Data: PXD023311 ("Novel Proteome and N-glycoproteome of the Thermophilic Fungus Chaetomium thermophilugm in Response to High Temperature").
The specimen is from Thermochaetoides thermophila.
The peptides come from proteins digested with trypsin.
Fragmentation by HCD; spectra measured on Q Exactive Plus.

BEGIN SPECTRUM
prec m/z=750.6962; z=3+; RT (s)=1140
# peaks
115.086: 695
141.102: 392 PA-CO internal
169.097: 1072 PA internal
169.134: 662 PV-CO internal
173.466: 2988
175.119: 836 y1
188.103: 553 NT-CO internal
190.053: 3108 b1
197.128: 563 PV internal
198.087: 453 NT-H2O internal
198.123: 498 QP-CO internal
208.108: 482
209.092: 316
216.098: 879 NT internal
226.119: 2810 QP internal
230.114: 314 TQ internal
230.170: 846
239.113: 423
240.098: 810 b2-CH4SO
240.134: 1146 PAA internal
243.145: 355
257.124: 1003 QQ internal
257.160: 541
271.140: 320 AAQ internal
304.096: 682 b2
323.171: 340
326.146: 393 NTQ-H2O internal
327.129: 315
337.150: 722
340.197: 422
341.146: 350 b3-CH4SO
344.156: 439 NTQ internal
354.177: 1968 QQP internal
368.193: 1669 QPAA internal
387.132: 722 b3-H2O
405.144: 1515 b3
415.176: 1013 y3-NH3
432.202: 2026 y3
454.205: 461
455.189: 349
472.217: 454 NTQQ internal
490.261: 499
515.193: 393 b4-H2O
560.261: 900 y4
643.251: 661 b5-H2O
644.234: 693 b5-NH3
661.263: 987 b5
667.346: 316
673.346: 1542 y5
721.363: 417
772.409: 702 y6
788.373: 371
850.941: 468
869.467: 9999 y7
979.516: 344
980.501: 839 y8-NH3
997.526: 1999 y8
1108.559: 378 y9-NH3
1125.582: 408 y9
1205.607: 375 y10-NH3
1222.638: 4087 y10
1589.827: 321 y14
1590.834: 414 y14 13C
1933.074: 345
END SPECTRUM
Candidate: (+42.01)-M(+15.99)NTQQPAAQPQQPVIQPC(+57.02)R, very high
Modified residues: acetylation on the N-terminus, oxidation on M1 and carbamidomethylation on C18 | Elemental formula: C93H152N30O31S2 | Explained intensity: 81% | Cleavages seen: 13 of 18 | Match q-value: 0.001 | Protein match: Calcium/calmodulin dependent protein kinase-like protein (CTHT_0016150, G0S266) | Position in protein: 1-19 | Precursor neutral mass: 2249.067 Da | Order taken from the database: P6-Q9, P17-C18